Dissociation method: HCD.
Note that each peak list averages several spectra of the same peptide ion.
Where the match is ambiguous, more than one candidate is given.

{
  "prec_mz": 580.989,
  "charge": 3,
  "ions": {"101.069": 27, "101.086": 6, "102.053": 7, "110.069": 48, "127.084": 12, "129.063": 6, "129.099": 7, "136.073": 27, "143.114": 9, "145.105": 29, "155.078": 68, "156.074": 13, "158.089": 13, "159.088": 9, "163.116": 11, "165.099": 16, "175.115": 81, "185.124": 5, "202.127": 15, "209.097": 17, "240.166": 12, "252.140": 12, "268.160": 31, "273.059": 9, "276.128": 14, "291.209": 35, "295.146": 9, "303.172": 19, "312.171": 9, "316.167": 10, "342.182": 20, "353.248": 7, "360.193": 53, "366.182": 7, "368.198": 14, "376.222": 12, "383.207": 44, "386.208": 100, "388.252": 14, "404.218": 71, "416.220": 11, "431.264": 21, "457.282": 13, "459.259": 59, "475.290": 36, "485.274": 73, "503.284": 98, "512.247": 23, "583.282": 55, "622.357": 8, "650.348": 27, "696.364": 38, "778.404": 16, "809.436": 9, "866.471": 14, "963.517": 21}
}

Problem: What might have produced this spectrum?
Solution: (+144.10)-GTTVFQPGLLAEAHR
Certainty: very strong, 99%

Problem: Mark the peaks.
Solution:
ion	m/z
Imm-Q	101.069
Imm-E	102.053
Imm-H	110.069
internal-PG-CO	127.084
intact tag	145.105
internal-PG	155.078
y1-NH3	158.089
y1	175.115
internal-LA	185.124
b1	202.127
internal-AH	209.097
internal-PGL	268.160
internal-FQ	276.128
y2-NH3	295.146
b2	303.172
y2	312.171
y3-NH3	366.182
a3	376.222
y3	383.207
b3-H2O	386.208
b3	404.218
a4	475.290
b4-H2O	485.274
b4	503.284
y4	512.247
y5	583.282
a5	622.357
b5	650.348
y6	696.364
b6	778.404
y8	866.471
y9	963.517

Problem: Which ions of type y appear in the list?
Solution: y1, y2, y3, y4, y5, y6, y8 and y9.

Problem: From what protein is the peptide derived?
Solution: Magnesium-chelatase subunit ChlD, chloroplastic (CHLD, Q9SJE1), residues 202 to 216.

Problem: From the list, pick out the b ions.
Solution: b1, b2, b3, b4, b5 and b6.

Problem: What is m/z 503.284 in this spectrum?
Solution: The ion at m/z 503.284 is b4, corresponding to the first 4 residues (GTTV), charge 1+.